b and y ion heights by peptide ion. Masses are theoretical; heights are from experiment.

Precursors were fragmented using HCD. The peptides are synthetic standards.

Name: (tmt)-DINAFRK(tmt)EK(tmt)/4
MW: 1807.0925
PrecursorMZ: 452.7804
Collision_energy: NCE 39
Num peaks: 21
340.231 30 y4(3+)
345.197 999 b1
376.276 450 y1
389.253 30 y5(3+)
412.932 70 y6(3+)
431.792 699 y3(2+)
435.268 40 b7(3+)
450.947 90 y7(3+)
458.281 649 b2
473.769 100 b6(2+)
478.282 100 b8(3+)
488.641 779 y8(3+)
505.318 310 y2
509.842 20 y4(2+)
572.324 649 b3
618.895 20 y6(2+)
643.361 320 b4
675.917 30 y7(2+)
732.459 20 y8(2+)
790.430 60 b5
946.531 20 b6

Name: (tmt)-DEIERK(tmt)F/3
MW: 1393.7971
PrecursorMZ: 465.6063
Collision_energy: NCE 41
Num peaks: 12
166.086 50 y1
340.226 110 y3(2+)
345.197 470 b1
404.748 20 y4(2+)
436.737 70 b5(2+)
461.290 120 y5(2+)
474.240 999 b2
523.344 340 y2
525.811 190 y6(2+)
587.324 350 b3
716.366 250 b4
872.468 90 b5

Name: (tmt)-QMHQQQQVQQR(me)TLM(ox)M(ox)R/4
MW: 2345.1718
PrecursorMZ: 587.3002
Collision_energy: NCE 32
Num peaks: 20
175.119 60 y1
313.668 230 b3(2+)
358.229 120 b1
377.697 609 b4(2+)
441.726 330 b5(2+)
489.269 350 b2
505.756 170 b6(2+)
555.293 999 b11(3+)
569.785 140 b7(2+)
619.319 90 b8(2+)
626.328 639 b3
626.670 50 b13(3+)
668.845 250 y10(2+)
675.682 50 b14(3+)
683.348 70 b9(2+)
732.874 340 y11(2+)
754.387 70 b4
796.903 290 y12(2+)
860.933 130 y13(2+)
882.445 40 b5

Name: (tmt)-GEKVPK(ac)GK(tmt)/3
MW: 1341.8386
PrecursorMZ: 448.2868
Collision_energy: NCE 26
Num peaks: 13
272.668 70 b3(2+)
302.205 20 y3(2+)
322.202 10 b4(2+)
350.731 999 y4(2+)
370.729 20 b5(2+)
376.276 20 y1
400.266 20 y5(2+)
433.297 140 y2
455.782 60 b6(2+)
544.329 250 b3
603.403 40 y3
643.398 240 b4
700.456 220 y4

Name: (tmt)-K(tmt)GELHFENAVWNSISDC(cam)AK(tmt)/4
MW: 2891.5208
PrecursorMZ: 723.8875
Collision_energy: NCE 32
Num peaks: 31
304.175 60 y3(2+)
361.689 10 y4(2+)
376.276 270 y1
405.205 20 y5(2+)
433.920 20 b7(3+)
443.792 10 b4(2+)
447.313 240 y2
461.747 10 y6(2+)
471.935 200 b8(3+)
495.614 460 b9(3+)
512.321 80 b5(2+)
528.636 120 b10(3+)
585.855 60 b6(2+)
590.663 100 b11(3+)
607.344 250 y3
628.677 110 b12(3+)
650.377 80 b7(2+)
657.688 160 b13(3+)
707.398 250 b8(2+)
722.370 230 y4
742.917 689 b9(2+)
792.451 999 b10(2+)
809.402 729 y5
885.491 130 b11(2+)
922.487 80 y6
942.512 120 b12(2+)
986.028 90 b13(2+)
1009.519 60 y7
1123.562 40 y8
1143.600 20 b16(2+)
1309.641 20 y9

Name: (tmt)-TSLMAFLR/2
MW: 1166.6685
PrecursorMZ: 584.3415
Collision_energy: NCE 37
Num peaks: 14
175.119 999 y1
288.203 70 y2
331.218 180 b1
418.250 240 b2
435.271 40 y3
506.309 70 y4
531.334 340 b3
637.349 90 y5
662.374 509 b4
733.412 859 b5
750.433 80 y6
837.465 210 y7
880.480 450 b6
993.564 120 b7